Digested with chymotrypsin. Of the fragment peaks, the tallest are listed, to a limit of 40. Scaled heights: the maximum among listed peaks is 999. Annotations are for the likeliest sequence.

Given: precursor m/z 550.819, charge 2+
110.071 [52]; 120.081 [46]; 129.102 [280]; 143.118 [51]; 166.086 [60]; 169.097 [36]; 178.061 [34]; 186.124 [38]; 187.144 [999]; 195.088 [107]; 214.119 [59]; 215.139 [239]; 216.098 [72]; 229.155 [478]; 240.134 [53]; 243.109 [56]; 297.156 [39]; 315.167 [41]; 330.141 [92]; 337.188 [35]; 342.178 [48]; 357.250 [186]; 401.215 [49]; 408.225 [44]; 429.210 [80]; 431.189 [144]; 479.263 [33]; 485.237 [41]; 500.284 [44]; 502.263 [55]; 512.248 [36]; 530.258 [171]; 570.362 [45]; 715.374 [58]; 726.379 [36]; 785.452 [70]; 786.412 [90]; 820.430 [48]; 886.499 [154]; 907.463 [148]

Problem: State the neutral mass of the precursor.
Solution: 1099.623 Da, the result of (m/z minus 1.00728) times 2.

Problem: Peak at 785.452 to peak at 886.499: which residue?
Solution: The match is threonine (T): gap 101.047, residue mass 101.048.

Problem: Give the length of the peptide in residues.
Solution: Residue count: 10.

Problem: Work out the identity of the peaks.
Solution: y2 +PL at 229.155, y3 +K at 357.250, y5 +NV at 570.362, y7 +SQ at 785.452, y8 +T at 886.499, b2 +TL at 215.139, b7-18 at 726.379, a2 at 187.144, int(NV-28) at 186.124, int(NV) at 214.119, int(SQ) at 216.098, int(QN) at 243.109, int(SQN) at 330.141, int(QNV) at 342.178, int(SQNV) at 429.210, int(TSQN) at 431.189

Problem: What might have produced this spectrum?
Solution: TLTSQNVKPL
P(correct): 0.99
Next best: none close

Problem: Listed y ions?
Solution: y2, y3, y5, y7 and y8.

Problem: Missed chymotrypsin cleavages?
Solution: After L2; 1 in total.